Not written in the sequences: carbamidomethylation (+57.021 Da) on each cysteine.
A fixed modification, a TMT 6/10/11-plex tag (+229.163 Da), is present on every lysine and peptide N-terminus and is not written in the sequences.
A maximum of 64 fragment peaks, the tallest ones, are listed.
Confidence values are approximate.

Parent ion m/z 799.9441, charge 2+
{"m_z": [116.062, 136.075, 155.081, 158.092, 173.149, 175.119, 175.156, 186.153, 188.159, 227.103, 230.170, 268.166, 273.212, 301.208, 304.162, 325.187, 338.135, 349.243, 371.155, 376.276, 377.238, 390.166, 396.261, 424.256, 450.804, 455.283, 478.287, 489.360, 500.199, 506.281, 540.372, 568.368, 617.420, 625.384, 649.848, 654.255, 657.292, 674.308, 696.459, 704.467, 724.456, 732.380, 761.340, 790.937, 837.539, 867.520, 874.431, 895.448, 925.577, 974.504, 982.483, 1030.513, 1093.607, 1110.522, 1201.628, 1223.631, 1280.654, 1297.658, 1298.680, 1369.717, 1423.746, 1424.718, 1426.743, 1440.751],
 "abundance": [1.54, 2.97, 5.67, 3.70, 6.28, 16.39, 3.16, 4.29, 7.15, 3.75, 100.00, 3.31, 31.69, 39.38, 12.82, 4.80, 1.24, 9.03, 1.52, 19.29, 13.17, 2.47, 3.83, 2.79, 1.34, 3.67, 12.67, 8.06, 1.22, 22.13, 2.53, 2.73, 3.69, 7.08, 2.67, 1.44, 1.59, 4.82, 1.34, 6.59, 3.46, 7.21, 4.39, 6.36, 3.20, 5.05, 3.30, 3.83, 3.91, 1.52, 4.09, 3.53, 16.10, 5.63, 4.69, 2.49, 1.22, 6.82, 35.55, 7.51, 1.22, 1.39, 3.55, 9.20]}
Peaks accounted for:
376.276	y(1) +K
489.360	y(2) +I
617.420	y(3) +Q
867.520	y(5) +YS
1093.607	y(7) +PE
377.238	b(1) +F
506.281	b(2) +E
732.380	b(4) +PE
895.448	b(5) +Y
982.483	b(6) +S
1110.522	b(7) +Q
1223.631	b(8) +I
349.243	a(1)
478.287	a(2)
790.937	parent-H2O(2+)
390.166	internal PEY
136.075	imm Y
230.170	tag ion
Possible sequences:
* FEPEYSQIK | 0.99
Modified residues: only the fixed ones
Molecular formula: C69[13C]8H117N13[15N]2O21
Precursor error: -1.3 ppm
Explained intensity: 46%
Cleavages seen: 7 of 8
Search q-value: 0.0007
Organism: Homo sapiens
Measured neutral mass: 1597.874 Da
Order not fixed by the main ion series: P3-E4

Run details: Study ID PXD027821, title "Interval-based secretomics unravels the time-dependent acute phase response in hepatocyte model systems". Origin (species): Homo sapiens. The digestion used trypsin. Instrument = Q Exactive.